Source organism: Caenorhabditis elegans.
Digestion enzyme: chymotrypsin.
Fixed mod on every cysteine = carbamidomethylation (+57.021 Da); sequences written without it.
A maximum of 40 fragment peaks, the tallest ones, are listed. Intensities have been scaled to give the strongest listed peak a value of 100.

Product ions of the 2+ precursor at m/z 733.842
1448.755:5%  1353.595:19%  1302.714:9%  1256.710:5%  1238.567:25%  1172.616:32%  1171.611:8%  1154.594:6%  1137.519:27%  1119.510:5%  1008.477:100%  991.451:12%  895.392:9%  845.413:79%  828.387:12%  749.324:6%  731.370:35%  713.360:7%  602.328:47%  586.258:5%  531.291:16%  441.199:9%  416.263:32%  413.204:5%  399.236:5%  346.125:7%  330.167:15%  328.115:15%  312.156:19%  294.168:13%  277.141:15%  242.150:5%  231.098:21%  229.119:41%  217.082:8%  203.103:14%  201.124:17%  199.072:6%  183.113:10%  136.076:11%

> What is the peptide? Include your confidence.
LDTEYNEADRQL
Reliability: confident

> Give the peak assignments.
136.08 Imm-Y | 199.07 DT-18 internal | 201.12 a2 | 203.10 TE-28 internal | 217.08 DT internal | 229.12 b2 | 231.10 TE internal | 242.15 y2-18 | 312.16 b3-18 | 328.12 DTE-18 internal | 330.17 b3 | 346.13 DTE internal | 399.24 y3-17 | 416.26 y3 | 441.20 b4-18 | 531.29 y4 | 602.33 y5 | 713.36 y6-18 | 731.37 y6 | 828.39 y7-17 | 845.41 y7 | 991.45 y8-17 | 1008.48 y8 | 1119.51 y9-18 | 1137.52 y9 | 1238.57 y10 | 1353.60 y11

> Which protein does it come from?
Pre-mRNA-splicing factor SPF27 (bcas-2, Q22417), residues 30 to 41.

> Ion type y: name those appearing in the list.
y3, y4, y5, y6, y7, y8, y9, y10 and y11.

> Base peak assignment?
m/z 1008.477 is y8: the last 8 residues (YNEADRQL), charge 1+.

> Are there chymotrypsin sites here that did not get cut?
Total missed: 2 (after L1 and Y5).